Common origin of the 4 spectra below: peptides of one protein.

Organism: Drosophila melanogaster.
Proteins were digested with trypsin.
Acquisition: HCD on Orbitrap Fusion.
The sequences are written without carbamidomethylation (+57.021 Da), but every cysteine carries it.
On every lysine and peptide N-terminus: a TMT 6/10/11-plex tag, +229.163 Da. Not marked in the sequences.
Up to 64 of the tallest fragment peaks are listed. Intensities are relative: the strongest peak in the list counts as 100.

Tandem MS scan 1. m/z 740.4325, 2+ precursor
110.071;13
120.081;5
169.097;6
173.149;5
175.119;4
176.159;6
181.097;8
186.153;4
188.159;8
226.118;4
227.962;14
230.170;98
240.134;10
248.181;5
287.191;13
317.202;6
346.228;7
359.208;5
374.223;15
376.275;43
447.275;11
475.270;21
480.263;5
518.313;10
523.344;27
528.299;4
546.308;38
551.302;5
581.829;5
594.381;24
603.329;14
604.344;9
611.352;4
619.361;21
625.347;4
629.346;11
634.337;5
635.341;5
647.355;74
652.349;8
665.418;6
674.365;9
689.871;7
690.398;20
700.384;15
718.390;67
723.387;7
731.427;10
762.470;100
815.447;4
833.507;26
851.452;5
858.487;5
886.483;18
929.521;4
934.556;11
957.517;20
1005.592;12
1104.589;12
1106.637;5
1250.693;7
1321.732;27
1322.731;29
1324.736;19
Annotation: y1 +K (376.275), y2 +F (523.344), y3 +A (594.381), y4 +A (665.418), y5 +P (762.470), y6 +A (833.507), y7 +T (934.556), y8 +A (1005.592), y9 +T (1106.637), b1 +G (287.191), b2 +S (374.223), b3 +T (475.270), b4 +A (546.308), b5 +T (647.355), b6 +A (718.390), b7 +P (815.447), b8 +A (886.483), b9 +A (957.517), b10 +F (1104.589), b4-H2O (528.299), b5-H2O (629.346), b6-H2O (700.384), a2 (346.228), a3 (447.275), a4 (518.313), a5 (619.361), a6 (690.398), a8 (858.487), a9 (929.521), precursor-H2O^2 (731.427), internal-AP (169.097), internal-APA (240.134), Imm-F (120.081), intact tag (230.170)
First choice: GSTATAPAAFK (near certain)

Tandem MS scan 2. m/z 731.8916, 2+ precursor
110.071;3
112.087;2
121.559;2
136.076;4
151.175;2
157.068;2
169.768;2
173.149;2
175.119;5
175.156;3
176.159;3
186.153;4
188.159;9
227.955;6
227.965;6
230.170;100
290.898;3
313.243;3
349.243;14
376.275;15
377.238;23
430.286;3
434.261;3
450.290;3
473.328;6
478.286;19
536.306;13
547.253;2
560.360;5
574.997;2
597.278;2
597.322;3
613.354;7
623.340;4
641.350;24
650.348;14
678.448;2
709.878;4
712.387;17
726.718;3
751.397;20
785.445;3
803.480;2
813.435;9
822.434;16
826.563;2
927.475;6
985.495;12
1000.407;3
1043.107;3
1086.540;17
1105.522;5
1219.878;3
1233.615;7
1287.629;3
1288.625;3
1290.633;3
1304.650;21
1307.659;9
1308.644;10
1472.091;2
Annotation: y1 +K (376.275), y2 +C (536.306), y3 +N (650.348), y4 +T (751.397), y5 +A (822.434), y6 +Y (985.495), y7 +T (1086.540), b1 +F (377.238), b2 +T (478.286), b3 +Y (641.350), b4 +A (712.387), b5 +T (813.435), b6 +N (927.475), b3-H2O (623.340), a1 (349.243), a2 (450.290), a3 (613.354), Imm-Y (136.076), intact tag (230.170)
First choice: FTYATNCK (near certain)

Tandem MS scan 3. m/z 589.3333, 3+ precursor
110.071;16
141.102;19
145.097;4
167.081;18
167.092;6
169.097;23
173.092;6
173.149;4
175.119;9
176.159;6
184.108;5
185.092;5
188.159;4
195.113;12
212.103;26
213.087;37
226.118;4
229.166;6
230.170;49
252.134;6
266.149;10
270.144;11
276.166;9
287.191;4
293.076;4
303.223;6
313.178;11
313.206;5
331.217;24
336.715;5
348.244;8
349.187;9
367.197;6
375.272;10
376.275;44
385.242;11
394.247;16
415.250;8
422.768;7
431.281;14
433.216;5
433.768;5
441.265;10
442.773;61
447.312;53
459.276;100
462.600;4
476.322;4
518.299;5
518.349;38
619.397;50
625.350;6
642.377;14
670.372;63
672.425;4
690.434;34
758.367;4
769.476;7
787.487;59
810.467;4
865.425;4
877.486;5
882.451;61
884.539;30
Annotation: y1 +K (376.275), y2 +A (447.312), y3 +A (518.349), y4 +T (619.397), y5 +A (690.434), y6 +P (787.487), y6^2 (394.247), y7 +P (884.539), y7^2 (442.773), b1 +T (331.217), b2 +Q (459.276), b4 +PN (670.372), b6 +PD (882.451), y5-H2O (672.425), y5-H2O^2 (336.715), y6-H2O (769.476), y6-H2O^2 (385.242), y7-H2O^2 (433.768), b2-H2O (441.265), b6-NH3 (865.425), a1 (303.223), a2 (431.281), a4 (642.377), internal-PA-CO (141.102), internal-AT-CO (145.097), internal-PA (169.097), internal-AT (173.092), internal-PN-CO (184.108), internal-PD-CO (185.092), internal-PP (195.113), internal-PN (212.103), internal-PD (213.087), internal-QP (226.118), internal-PAT-H2O (252.134), internal-PPA (266.149), internal-PAT (270.144), internal-PPAT (367.197), intact tag (230.170)
First choice: TQPNPDPPATAAK (near certain)

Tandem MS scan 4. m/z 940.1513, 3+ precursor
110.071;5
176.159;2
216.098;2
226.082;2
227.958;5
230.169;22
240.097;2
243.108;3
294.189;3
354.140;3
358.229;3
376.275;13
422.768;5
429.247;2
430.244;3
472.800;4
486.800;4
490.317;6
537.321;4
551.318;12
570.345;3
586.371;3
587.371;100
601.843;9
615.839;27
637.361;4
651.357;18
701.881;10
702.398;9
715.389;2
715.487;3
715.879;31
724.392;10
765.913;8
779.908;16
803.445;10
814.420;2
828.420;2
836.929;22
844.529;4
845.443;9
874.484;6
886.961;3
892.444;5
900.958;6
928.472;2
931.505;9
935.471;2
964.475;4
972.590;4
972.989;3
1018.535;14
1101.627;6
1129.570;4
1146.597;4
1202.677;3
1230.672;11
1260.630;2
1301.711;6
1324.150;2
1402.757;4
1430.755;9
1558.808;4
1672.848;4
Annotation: y1 +K (376.275), y2 +N (490.317), y3 +P (587.371), y3^2 (294.189), y4 +D (702.398), y5 +T (803.445), y6 +A (874.484), y7 +G (931.505), y8 +S (1018.535), y9 +Q (1146.597), y10 +N (1260.630), b1 +Q (358.229), b2 +K (715.487), b3 +E (844.529), b3^2 (422.768), b4 +Q (972.590), b4^2 (486.800), b5 +E (1101.627), b5^2 (551.318), b6 +E (1230.672), b6^2 (615.839), b7 +A (1301.711), b7^2 (651.357), b8 +E (1430.755), b8^2 (715.879), b9 +Q (1558.808), b9^2 (779.908), b10 +N (1672.848), b10^2 (836.929), b11^2 +Q (900.958), b13^2 +SG (972.989), y3-NH3 (570.345), y9-NH3 (1129.570), b10-NH3^2 (828.420), b11-NH3^2 (892.444), b12-H2O^2 (935.471), b13-NH3^2 (964.475), a6 (1202.677), a8 (1402.757), internal-QS (216.098), internal-QN (243.108), intact tag (230.169)
First choice: QKEQEEAEQNQSGATDPNK (near certain)

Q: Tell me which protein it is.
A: E3 SUMO-protein ligase RanBP2 (Nup358, A0A0B4K7J2).